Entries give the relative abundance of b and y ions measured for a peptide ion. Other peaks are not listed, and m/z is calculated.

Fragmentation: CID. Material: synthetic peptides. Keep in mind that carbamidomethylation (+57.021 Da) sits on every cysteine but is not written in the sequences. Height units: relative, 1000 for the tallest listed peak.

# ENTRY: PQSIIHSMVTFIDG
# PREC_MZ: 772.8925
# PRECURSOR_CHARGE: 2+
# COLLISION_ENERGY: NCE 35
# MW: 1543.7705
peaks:
226.12 (20) b2+
304.15 (60) y3+
313.15 (20) b3+
426.23 (40) b4+
447.73 (30) b8++
451.22 (70) y4+
497.26 (160) b9++
539.32 (410) b5+
547.79 (170) b10++
552.27 (140) y5+
616.82 (10) y11++
621.32 (650) b11++
651.33 (70) y6+
660.34 (160) y12++
676.38 (170) b6+
677.86 (440) b12++
724.37 (20) y13++
735.38 (1000) b13++
763.41 (90) b7+
782.38 (10) y7+
869.41 (50) y8+
894.45 (190) b8+
993.52 (740) b9+
1006.47 (140) y9+
1094.57 (280) b10+
1119.55 (50) y10+
1232.63 (10) y11+
1241.63 (290) b11+
1319.67 (70) y12+
1354.72 (30) b12+

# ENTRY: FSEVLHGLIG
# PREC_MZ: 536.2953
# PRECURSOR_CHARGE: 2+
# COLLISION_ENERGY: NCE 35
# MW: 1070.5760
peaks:
189.12 (130) y2+
235.11 (60) b2+
305.19 (10) y6++
357.18 (10) b6++
359.23 (30) y4+
364.15 (70) b3+
385.70 (30) b7++
419.25 (40) y8++
442.24 (110) b8++
463.22 (180) b4+
496.29 (100) y5+
498.78 (1000) b9++
576.30 (30) b5+
609.37 (120) y6+
708.44 (140) y7+
713.36 (100) b6+
770.38 (20) b7+
837.48 (140) y8+
883.47 (570) b8+
924.51 (220) y9+

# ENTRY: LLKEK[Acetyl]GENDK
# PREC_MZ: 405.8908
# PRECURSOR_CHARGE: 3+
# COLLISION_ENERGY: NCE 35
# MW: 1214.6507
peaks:
147.11 (20) y1+
227.18 (60) b2+
262.14 (10) y2+
327.71 (20) b5++
356.22 (10) b6++
376.18 (30) y3+
477.77 (20) b8++
495.25 (1000) y8++
535.28 (60) b9++
551.79 (410) y9++
562.25 (30) y5+

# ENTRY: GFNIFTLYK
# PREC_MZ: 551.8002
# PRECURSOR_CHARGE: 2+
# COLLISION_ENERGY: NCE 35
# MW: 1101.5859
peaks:
205.10 (100) b2+
310.18 (170) y2+
319.14 (190) b3+
423.26 (80) y3+
432.22 (370) b4+
449.76 (160) y7++
523.29 (220) y8++
524.31 (350) y4+
579.29 (130) b5+
671.38 (1000) y5+
680.34 (60) b6+
784.46 (280) y6+
793.42 (110) b7+
898.50 (530) y7+
956.49 (140) b8+

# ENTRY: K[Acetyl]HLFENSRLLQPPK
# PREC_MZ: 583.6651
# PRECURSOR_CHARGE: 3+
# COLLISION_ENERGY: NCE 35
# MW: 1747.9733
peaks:
244.17 (60) y2+
308.17 (330) b2+
341.22 (330) y3+
421.26 (100) b3+
426.28 (10) y7++
469.28 (20) y4+
469.79 (30) y8++
526.81 (370) y9++
568.32 (30) b4+
591.34 (20) y10++
640.86 (140) b10++
664.87 (200) y11++
695.45 (30) y6+
697.37 (50) b5+
704.89 (660) b11++
721.41 (1000) y12++
753.41 (70) b12++
789.94 (200) y13++
811.41 (40) b6+
1280.71 (10) b10+
1408.77 (20) b11+